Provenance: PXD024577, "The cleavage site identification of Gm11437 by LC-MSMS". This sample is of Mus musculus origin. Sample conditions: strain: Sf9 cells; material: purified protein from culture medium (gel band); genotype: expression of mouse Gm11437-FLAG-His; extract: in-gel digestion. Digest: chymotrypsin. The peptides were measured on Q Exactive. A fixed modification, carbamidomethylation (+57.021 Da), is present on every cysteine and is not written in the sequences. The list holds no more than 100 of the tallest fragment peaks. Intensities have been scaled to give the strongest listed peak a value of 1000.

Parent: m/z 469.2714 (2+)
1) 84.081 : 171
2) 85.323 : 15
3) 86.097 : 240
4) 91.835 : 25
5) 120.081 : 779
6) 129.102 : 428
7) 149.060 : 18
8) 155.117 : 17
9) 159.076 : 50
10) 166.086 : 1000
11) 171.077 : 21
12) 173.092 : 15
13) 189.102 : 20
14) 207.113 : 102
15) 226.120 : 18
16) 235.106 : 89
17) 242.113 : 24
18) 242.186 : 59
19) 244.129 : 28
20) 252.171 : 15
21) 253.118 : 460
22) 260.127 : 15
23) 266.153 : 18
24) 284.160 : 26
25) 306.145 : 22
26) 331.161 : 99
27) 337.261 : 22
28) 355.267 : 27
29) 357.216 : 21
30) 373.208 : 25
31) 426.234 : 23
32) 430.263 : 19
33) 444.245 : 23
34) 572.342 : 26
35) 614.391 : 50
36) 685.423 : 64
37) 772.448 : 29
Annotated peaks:
mz,ion
84.08,immonium K-NH3
86.10,immonium L/I
120.08,immonium F
166.09,y1
235.11,y2-H2O
253.12,y2
444.25,internal-TIQT
572.34,b5
685.42,b6
772.45,b7
Leading candidate: KTIQTISF (60%)
Observed mass: 936.528 Da